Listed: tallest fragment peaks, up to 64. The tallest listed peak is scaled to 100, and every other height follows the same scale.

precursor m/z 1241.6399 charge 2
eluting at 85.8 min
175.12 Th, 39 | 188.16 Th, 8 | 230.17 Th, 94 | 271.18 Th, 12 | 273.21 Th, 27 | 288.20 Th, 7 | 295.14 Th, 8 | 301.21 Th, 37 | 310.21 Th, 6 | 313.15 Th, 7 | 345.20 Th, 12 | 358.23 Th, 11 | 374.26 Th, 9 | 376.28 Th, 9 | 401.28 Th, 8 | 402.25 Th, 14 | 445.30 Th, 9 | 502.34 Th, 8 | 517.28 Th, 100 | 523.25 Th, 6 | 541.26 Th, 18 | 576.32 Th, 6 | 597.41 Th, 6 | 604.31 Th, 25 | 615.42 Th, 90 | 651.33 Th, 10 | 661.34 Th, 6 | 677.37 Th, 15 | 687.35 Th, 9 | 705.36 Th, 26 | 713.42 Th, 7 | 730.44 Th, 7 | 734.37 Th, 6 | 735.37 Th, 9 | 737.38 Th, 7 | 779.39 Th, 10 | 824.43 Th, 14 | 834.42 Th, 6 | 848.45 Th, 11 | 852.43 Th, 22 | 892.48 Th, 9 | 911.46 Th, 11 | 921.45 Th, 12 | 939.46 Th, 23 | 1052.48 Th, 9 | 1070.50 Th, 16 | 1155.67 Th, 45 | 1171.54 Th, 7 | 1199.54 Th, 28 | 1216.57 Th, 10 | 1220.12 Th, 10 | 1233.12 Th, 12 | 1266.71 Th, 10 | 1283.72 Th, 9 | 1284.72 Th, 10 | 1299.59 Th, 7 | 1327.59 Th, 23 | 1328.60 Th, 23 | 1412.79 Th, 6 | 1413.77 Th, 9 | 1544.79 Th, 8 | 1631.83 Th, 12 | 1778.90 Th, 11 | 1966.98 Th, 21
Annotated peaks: 175.12 y1 | 288.20 y2 | 401.28 y3 | 502.34 y4 | 615.42 y5 | 730.44 y6 | 1155.67 y11 | 1283.72 y12 | 301.21 b1 | 402.25 b2 | 517.28 b3 | 604.31 b4 | 705.36 b5 | 852.43 b6 | 939.46 b7 | 1070.50 b8 | 1199.54 b9 | 1327.59 b10 | 271.18 y2-NH3 | 597.41 y5-H2O | 713.42 y6-NH3 | 1266.71 y12-NH3 | 687.35 b5-H2O | 834.42 b6-H2O | 921.45 b7-H2O | 273.21 a1 | 374.26 a2 | 576.32 a4 | 677.37 a5 | 824.43 a6 | 911.46 a7 | 1233.12 prec-NH3(2+) | 313.15 int. PGGT | 541.26 int. PGGTLD | 230.17 whole tag | 1284.72 y12 iso1 | 1328.60 b10 iso1
Rank 1: (tmt)-ATDSTFSMEQPGGTLDLTLIR, probability 0.99
Molecular formula: C104[13C]4H177N26[15N]O37S
Error: +1.1 ppm
Intensity explained: 77%
Bonds covered: 16 of 20
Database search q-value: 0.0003
Observed mass: 2481.265 Da

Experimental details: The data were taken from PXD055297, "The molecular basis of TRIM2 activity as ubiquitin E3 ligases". The study's record names Homo sapiens and Mus musculus. The sample: method: TMT isobaric labelling, high pH reversed-phase fractionation, nanoLC-MS/MS DDA; fraction: fraction 11. Protein cleavage by trypsin. The experiment used HCD for fragmentation.